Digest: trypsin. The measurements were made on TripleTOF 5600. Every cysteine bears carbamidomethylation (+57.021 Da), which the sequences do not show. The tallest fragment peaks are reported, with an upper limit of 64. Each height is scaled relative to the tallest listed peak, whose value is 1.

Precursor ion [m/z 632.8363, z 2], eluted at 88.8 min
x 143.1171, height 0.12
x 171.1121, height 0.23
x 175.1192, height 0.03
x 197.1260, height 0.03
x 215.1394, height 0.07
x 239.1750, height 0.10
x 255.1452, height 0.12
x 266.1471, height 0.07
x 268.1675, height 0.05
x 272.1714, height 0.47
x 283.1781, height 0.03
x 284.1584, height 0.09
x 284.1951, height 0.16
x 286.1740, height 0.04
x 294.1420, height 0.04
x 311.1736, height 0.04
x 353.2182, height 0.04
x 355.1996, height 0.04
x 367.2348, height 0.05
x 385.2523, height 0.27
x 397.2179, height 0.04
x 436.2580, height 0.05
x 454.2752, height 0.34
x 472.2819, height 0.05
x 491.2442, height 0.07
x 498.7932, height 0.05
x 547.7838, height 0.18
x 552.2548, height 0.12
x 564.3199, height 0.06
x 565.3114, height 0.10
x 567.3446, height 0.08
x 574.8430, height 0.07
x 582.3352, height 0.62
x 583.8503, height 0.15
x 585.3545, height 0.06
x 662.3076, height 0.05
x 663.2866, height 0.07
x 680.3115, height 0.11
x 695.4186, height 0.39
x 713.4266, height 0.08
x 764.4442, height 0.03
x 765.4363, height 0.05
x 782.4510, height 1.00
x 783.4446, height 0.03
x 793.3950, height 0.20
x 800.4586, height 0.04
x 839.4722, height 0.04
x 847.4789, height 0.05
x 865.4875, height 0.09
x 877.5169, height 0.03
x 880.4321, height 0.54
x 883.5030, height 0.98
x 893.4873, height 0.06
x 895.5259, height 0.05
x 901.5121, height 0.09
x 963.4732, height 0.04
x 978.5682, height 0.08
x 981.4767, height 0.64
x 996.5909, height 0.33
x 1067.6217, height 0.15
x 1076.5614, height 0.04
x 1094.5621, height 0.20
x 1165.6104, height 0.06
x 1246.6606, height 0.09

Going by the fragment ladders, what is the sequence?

Precursor m/z 632.8363, charge 2+, neutral mass 1263.658 Da.

With water plus a proton (19.018) as the starting point, the y ladder from the C-terminus reads:
y1 175.1192: +156.1014 = R
y2 272.1714: +97.0522 = P
y3 385.2523: +113.0809 = L/I
y4 552.2548: +167.0025 = S(+79.97)
y5 680.3115: +128.0567 = Q
y6 793.3950: +113.0835 = L/I
y8 981.4767: +188.0817 = a gap that fits G + M, or S + T (order open)
y9 1094.5621: +113.0854 = L/I
y10 1165.6104: +71.0483 = A
Final y -> MH+: 99.05 = V

Start at 1.007 (a proton) and follow the b series from the N-terminus:
b2 171.1121: +170.1048 = a gap that fits A + V, or G + L/I (order open)
b3 284.1951: +113.0830 = L/I
b5 472.2819: +188.0868 = a gap that fits S + T (order open)
b6 585.3545: +113.0726 = L/I
b7 713.4266: +128.0721 = Q
b8 880.4321: +167.0055 = S(+79.97)
Final b -> MH+ less water: 366.22 = a gap, left open

Sequence with mass gaps: VAL[188.0868 Da]LQS[+79.9663]LPR. L = Leu or Ile.

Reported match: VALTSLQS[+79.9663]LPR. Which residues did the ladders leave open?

188.0868: TS, 188.080 by calculation
The whole peptide comes to 1263.659 Da, against 1263.658 measured.

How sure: high
What each peak is: 782.4510 (b8-H3PO4), 883.5030 (y8-H3PO4), 981.4767 (y8), 582.3352 (y5-H3PO4), 880.4321 (b8), 272.1714 (y2), 695.4186 (b7-H2O), 454.2752 (y4-H3PO4), 996.5909 (y9-H3PO4), 385.2523 (y3), 171.1121 (b2), 1094.5621 (y9), 793.3950 (y6), 547.7838 (y9++), 284.1951 (b3), 1067.6217 (y10-H3PO4), 583.8503 (p-H3PO4++), 255.1452 (y2-NH3), 552.2548 (y4), 143.1171 (a2), 680.3115 (y5), 713.4266 (b7), 567.3446 (b6-H2O), 491.2442 (y8++), 663.2866 (y5-NH3), 215.1394 (internal LT), 585.3545 (b6), 1165.6104 (y10), 895.5259 (b9-H3PO4), 498.7932 (y9-H3PO4++), 367.2348 (b4-H2O), 662.3076 (y5-H2O), 472.2819 (b5), 268.1675 (internal ALT-H2O), 963.4732 (y8-H2O), 286.1740 (internal ALT), 1076.5614 (y9-H2O), 175.1192 (y1)